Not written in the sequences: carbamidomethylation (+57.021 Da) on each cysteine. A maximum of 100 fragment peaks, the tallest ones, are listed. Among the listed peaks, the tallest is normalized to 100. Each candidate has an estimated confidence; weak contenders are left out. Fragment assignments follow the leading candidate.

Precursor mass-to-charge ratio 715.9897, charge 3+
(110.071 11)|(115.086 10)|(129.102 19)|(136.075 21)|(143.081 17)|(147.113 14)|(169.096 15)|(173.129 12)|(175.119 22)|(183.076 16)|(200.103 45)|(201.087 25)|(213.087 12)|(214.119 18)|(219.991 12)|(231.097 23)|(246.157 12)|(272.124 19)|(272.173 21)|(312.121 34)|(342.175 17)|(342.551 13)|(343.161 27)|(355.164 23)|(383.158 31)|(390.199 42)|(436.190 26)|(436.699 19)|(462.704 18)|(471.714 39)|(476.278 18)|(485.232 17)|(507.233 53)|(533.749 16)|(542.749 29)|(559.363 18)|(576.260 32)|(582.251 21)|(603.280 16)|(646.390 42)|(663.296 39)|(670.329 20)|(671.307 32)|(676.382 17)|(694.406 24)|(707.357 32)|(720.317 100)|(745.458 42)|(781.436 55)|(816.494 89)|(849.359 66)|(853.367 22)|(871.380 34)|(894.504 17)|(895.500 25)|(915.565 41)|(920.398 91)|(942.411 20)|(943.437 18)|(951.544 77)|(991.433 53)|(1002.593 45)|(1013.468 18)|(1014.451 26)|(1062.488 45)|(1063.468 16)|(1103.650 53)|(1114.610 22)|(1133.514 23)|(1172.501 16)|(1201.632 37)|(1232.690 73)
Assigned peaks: 147.113 is y1 +K; 390.199 is y4 +GGE; 576.260 is y6 +GE; 663.296 is y7 +S; 720.317 is y8 +G; 849.359 is y9 +E; 920.398 is y10 +A; 991.433 is y11 +A; 1133.514 is y13 +AA; 671.307 is b7; 871.380 is b9 +AE; 942.411 is b10 +A; 1013.468 is b11 +A; 129.102 is y1-H2O; 312.121 is b3-H2O; 383.158 is b4-H2O; 582.251 is b6-H2O; 853.367 is b9-H2O; 231.097 is a2; 214.119 is internal AAA; 272.124 is internal EAA; 342.175 is internal AAQA; 343.161 is internal AAAE
Ranked matches:
1. EEAAQAAAEAAAAAAEGSGEGGEK (prob. 98%)
PTMs: none | Elemental formula: C85H136N26O39 | Calculated mass: 2144.9458 Da | Bond coverage: 12 of 23 | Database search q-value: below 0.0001 | From protein: Uncharacterized protein (TGME49_225870, S8G5V4) | Organism: Toxoplasma gondii | Order taken from the database: E1-A7, A8-E9, G19-E20, G21-E23

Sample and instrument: Sampled organism(s): Toxoplasma gondii ME49. Recorded for this sample: strain: ME49; extract: in-gel tryptic digest. Peptides were generated by digestion with trypsin. The data come from Orbitrap Eclipse.